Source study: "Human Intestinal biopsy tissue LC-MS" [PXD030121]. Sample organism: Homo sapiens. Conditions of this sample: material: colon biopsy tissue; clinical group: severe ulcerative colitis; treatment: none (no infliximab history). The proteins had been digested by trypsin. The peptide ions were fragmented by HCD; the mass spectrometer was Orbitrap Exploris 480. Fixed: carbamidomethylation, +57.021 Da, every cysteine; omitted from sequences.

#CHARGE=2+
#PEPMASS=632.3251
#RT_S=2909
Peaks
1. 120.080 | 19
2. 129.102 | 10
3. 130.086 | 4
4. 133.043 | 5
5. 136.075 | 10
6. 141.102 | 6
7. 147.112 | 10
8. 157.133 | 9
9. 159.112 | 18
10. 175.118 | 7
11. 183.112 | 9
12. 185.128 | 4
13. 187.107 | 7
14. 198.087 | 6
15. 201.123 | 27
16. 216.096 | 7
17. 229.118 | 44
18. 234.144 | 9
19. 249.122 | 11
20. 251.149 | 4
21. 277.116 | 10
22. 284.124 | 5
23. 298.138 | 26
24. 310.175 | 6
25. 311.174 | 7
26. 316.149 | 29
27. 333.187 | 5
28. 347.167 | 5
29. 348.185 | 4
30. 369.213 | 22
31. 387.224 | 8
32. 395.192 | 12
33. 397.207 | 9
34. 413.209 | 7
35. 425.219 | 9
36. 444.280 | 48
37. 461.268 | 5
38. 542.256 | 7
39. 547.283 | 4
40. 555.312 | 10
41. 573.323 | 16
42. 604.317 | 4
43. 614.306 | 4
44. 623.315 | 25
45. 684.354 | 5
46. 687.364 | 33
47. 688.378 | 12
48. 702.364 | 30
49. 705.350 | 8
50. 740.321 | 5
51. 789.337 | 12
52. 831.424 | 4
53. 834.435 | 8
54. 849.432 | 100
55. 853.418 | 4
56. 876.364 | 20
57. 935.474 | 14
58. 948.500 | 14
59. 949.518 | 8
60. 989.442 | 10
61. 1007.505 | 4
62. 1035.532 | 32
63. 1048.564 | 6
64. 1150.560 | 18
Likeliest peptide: QSITFPELSNK
Reliability: fairly high, 90%
Theoretical neutral mass: 1262.6507 Da; Matched intensity: 18%; Bond coverage: 7 of 10; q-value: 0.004; Protein: Beta-hexosaminidase subunit beta (HEXB, P07686); Protein's organism: Homo sapiens; Precursor neutral mass: 1262.636 Da; Termini: one end was not made by the enzyme; Residues whose order the peaks leave open: Q1-S2, P6-E7, S9-N10
Matched peaks: F immonium at 120.080, y1-H2O+ at 129.102, y1-NH3+ at 130.086, y1+ at 147.112, b2-H2O+ at 198.087, b2+ at 216.096, b3-H2O+ at 311.174, y3+ at 348.185, y4+ at 461.268, p-H2O++ at 623.315, y6+ at 687.364, y7+ at 834.435, y8+ at 935.474, y9+ at 1048.564